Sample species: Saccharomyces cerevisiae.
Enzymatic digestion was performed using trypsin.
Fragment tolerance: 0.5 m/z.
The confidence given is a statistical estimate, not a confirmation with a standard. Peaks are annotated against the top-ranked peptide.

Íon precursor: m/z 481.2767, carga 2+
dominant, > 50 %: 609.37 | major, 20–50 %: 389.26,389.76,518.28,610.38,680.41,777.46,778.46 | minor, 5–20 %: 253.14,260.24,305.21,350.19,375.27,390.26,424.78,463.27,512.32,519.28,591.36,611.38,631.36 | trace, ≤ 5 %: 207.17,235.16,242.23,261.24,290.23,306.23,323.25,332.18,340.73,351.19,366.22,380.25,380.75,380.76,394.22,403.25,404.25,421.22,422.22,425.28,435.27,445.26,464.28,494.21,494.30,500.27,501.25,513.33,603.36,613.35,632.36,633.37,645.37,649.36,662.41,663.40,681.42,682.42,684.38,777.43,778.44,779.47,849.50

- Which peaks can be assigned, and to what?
  260.24 -> y2 +IK, 375.27 -> y3 +D, 512.32 -> y4 +H, 609.37 -> y5 +P, 305.21 -> y5^2, 680.41 -> y6 +A, 777.46 -> y7 +P, 389.26 -> y7^2, 424.78 -> y8^2 +A, 242.23 -> y2-H2O, 591.36 -> y5-H2O, 513.33 -> y4 M+1, 610.38 -> y5 M+1, 681.42 -> y6 M+1, 778.44 -> y7 M+1

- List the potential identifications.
  LAPAPHDIK, confident

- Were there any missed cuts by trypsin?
  None present.

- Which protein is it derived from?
  Calcium permeable stress-gated cation channel 1 (CSC1, Q06538), residues 413 to 421.

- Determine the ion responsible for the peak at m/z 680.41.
  The m/z 680.41 peak is y6, meaning the last 6 residues (APHDIK), charge 1+.

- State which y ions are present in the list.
  y2, y3, y4, y5, y6, y7 and y8.